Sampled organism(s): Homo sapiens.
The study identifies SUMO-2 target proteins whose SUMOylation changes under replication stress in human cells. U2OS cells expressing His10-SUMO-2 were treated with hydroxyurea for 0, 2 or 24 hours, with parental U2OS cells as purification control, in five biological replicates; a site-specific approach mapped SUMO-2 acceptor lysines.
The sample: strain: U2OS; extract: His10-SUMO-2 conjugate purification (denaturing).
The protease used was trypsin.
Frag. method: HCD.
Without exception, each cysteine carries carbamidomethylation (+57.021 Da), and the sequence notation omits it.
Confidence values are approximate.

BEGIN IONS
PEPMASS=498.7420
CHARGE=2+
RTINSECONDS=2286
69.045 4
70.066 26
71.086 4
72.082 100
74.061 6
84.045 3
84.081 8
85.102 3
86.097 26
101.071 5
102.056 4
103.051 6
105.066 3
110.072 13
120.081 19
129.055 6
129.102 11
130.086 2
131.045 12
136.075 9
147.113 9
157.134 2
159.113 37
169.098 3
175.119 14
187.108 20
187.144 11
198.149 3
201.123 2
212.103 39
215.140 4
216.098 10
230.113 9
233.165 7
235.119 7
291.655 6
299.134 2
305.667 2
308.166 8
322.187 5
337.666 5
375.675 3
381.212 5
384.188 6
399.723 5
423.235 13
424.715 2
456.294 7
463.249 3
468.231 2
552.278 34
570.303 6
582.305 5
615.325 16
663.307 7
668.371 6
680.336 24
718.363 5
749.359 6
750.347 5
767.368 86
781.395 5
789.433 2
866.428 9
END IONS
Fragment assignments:
m/z 72.082: V immonium
m/z 74.061: T immonium
m/z 84.045: E-H2O immonium
m/z 101.071: Q immonium
m/z 102.056: E immonium
m/z 103.051: a1
m/z 120.081: F immonium
m/z 131.045: b1
m/z 159.113: internal VS-CO
m/z 169.098: internal VS-H2O
m/z 175.119: y1
m/z 187.108: internal VS
m/z 212.103: b2-H2O
m/z 216.098: internal SQ
m/z 230.113: b2
m/z 299.134: b3-H2O
m/z 322.187: y2
m/z 375.675: y6-NH3++
m/z 384.188: y6++
m/z 423.235: y3
m/z 424.715: y7-H2O++
m/z 552.278: y4
m/z 663.307: y5-NH3
m/z 680.336: y5
m/z 749.359: y6-H2O
m/z 750.347: y6-NH3
m/z 767.368: y6
m/z 866.428: y7
Possible sequences:
1. [Carbamyl]-SVSQETFR: near certain, 99%
Formula: C41H65N13O16; Calculated monoisotopic mass: 995.4672 Da; Error: +2.2 ppm; Matched intensity: 67%; Backbone bonds with an ion: 7 of 7; From protein: E3 ubiquitin-protein ligase Hakai (CBLL1, Q75N03); Position in protein: 276-283; Organism: Homo sapiens; Residues whose order the peaks leave open: none